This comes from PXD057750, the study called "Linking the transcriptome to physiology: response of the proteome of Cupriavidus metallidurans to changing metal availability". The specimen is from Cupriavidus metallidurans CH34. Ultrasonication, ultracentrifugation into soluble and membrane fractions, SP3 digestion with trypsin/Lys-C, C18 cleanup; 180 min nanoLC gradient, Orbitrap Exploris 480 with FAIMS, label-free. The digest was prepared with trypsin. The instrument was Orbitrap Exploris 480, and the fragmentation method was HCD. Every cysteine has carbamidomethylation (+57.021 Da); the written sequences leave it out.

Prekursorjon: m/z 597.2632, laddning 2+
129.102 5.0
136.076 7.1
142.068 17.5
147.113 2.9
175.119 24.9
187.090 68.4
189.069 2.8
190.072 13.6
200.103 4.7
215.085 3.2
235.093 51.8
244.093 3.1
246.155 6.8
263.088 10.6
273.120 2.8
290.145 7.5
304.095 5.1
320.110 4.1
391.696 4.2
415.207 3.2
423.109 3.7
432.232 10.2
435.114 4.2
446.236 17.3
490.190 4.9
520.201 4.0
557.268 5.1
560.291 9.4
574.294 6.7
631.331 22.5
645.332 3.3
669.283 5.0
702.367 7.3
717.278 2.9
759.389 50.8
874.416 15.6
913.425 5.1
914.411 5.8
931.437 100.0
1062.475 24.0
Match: MMGDGAAQWAR
Posterior probability: 99%
Alternative assignments: none found
PTMs: none; Theoretical neutral mass: 1192.5117 Da; Precursor mass error: +0.1 ppm; Share of listed intensity explained: 66%; Source protein: Glutathione-dependent peroxiredoxin (Rmet_3122, Q1LIN2); Location: 104-114; Precursor neutral mass: 1192.512 Da; Stretches of unproven order: none
Peak identities:
  175.119 y1
  246.155 y2
  432.232 y3
  560.291 y4
  631.331 y5
  702.367 y6
  759.389 y7
  874.416 y8
  931.437 y9
  1062.475 y10
  263.088 b2
  320.110 b3
  415.207 y3-17
  913.425 y9-18
  914.411 y9-17
  235.093 a2
  189.069 internal-MG
  200.103 internal-AQ
  244.093 internal-DGA
  304.095 internal-MGD